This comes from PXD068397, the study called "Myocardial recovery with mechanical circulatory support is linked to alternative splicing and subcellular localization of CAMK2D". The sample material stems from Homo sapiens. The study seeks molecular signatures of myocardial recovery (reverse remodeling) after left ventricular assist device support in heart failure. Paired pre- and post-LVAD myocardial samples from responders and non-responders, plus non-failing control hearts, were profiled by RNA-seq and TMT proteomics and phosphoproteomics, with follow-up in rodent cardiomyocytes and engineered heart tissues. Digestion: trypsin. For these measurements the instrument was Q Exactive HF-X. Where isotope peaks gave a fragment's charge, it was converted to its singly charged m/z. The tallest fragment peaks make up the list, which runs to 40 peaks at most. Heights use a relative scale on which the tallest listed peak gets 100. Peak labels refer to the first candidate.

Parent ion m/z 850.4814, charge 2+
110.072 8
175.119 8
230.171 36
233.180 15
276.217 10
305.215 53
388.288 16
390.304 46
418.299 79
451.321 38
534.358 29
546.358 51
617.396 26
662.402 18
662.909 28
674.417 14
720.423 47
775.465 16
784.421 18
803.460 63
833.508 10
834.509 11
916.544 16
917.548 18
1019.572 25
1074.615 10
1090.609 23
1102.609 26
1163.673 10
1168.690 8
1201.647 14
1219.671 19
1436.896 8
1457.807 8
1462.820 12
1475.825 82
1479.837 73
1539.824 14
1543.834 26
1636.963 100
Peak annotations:
intact tag	305.215
a1	390.304
b1	418.299
y1	451.321
y2-CH4SO	534.358
b2	546.358
b3	617.396
b4	674.417
y4-CH4SO	720.423
a5	775.465
y4	784.421
b5	803.460
y5-CH4SO	833.508
b6	916.544
b6 13C	917.548
y7-CH4SO	1019.572
a8	1074.615
y8-CH4SO	1090.609
b8	1102.609
Peptide candidates:
#1 (+304.21)-IQAGEIGEM(+15.99)K(+304.21) (99%)
Modified residues: a TMTpro tag on the N-terminus, oxidation on M9 and a TMTpro tag on K10
Chemical formula: C61[13C]14H128N14[15N]4O23S
Theoretical neutral mass: 1698.9472 Da
Precursor mass error: +0.6 ppm
Explained intensity: 53%
From protein: Y-box-binding protein 3 (YBX3, P16989)
Protein's organism: Homo sapiens
Neutral mass: 1698.948 Da
Stretches of unproven order: G7-E8